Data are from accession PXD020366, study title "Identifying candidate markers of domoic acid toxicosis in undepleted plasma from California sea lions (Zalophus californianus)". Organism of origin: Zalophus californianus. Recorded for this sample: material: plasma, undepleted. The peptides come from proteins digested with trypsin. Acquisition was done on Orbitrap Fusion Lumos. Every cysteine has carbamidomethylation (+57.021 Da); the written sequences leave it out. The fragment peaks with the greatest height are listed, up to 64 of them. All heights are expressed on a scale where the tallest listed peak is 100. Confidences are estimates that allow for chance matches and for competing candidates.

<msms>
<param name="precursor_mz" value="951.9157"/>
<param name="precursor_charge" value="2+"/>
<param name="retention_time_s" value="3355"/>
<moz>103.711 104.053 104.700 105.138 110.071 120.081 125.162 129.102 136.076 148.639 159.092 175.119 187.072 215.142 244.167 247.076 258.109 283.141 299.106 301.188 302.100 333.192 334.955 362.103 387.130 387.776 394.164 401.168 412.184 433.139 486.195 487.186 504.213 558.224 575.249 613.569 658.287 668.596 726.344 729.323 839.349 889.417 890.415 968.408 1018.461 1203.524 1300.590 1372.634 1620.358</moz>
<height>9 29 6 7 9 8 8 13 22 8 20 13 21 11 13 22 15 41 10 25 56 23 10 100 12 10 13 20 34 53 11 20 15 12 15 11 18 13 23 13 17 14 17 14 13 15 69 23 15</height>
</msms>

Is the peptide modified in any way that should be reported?
None to report.

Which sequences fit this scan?
MDDAVAPGQEYTYEWK
Match confidence: near certain

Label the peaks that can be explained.
104.053: imm(M); 129.102: y1-18; 136.076: imm(Y); 159.092: imm(W); 187.072: internal-DA; 247.076: b2; 258.109: internal-QE; 283.141: internal-PGQ; 302.100: internal-DDA; 333.192: y2; 362.103: b3; 394.164: internal-EYT; 401.168: internal-DDAV; 412.184: internal-PGQE; 433.139: b4; 575.249: internal-PGQEY; 726.344: y5; 889.417: y6; 1018.461: y7; 1203.524: y9; 1300.590: y10

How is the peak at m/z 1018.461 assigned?
The ion at m/z 1018.461 is y7, corresponding to the last 7 residues (EYTYEWK), charge 1+.

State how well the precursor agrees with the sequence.
We calculate m/z 951.9144, so the error is +1.4 ppm.

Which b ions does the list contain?
b2, b3 and b4.

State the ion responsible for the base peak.
m/z 362.103 corresponds to b3, i.e. the first 3 residues (MDD), charge 1+.